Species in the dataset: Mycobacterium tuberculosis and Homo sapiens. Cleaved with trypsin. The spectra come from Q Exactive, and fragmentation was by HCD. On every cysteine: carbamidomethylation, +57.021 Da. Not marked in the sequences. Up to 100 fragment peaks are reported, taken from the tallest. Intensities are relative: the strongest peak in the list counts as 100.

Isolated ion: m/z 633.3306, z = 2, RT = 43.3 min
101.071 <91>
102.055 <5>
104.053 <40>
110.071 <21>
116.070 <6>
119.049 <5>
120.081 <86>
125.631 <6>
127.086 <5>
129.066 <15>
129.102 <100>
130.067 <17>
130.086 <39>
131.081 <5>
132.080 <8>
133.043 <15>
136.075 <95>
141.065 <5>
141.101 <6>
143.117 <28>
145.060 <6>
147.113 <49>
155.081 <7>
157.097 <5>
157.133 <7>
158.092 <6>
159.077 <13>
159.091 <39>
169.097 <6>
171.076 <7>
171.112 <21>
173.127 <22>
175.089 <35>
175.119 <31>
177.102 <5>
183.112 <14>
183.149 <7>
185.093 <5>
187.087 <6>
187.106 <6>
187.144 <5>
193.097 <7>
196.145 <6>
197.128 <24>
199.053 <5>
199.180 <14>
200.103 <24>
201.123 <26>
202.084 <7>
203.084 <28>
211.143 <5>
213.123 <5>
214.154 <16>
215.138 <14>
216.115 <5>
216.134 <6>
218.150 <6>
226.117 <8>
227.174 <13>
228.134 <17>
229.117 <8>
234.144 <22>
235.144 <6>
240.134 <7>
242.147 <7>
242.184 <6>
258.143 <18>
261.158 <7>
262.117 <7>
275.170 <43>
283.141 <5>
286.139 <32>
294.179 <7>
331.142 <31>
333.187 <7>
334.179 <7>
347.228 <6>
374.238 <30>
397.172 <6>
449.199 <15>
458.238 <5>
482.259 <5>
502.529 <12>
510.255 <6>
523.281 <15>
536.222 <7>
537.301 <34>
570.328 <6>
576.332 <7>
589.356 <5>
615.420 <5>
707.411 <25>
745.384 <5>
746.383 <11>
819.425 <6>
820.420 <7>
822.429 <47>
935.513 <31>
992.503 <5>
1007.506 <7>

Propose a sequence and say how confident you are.
MAQIDGLYVGAK
Match confidence: very high, 99%

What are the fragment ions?
147.113 = y1, 218.150 = y2, 275.170 = y3, 374.238 = y4, 537.301 = y5, 707.411 = y7, 822.429 = y8, 935.513 = y9, 203.084 = b2, 331.142 = b3, 129.102 = y1-H2O, 130.086 = y1-NH3, 201.123 = y2-NH3, 258.143 = y3-NH3, 523.281 = y10-H2O²⁺, 175.089 = a2, 228.134 = internal-VGA, 286.139 = internal-IDG, 449.199 = internal-DGLY, 101.071 = Q immonium, 104.053 = M immonium, 136.075 = Y immonium